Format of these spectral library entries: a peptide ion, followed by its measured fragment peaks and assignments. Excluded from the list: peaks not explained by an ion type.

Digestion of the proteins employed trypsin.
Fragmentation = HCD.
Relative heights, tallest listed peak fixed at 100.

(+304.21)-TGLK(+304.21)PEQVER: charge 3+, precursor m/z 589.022
{101.07, 5} (Q immonium), {112.09, 9} (R-NH3 immonium), {157.11, 4} (y(1)-H2O), {158.09, 10} (y(1)-NH3), {175.12, 100} (y(1)),
{287.13, 7} (y(2)-NH3), {304.16, 8} (y(2)), {305.21, 31} (cleaved tag), {355.16, 24} (int PEQ), {403.23, 8} (y(3)),
{406.26, 16} (b(1)), {454.23, 8} (int PEQV), {463.28, 13} (b(2)), {504.84, 61} (b(4)^2), {513.28, 5} (y(4)-H2O),
{514.26, 5} (y(4)-NH3), {531.29, 38} (y(4)), {548.37, 20} (a(3)), {576.37, 17} (b(3)), {603.42, 5} (int GLK(+304.21)),
{617.89, 18} (b(6)^2), {680.40, 14} (y(9)^2), {681.92, 20} (b(7)^2), {740.36, 12} (y(6)-NH3), {757.38, 66} (y(6)),
{1189.69, 4} (y(7)), {1359.79, 6} (y(9))
ID confidence: high, 99%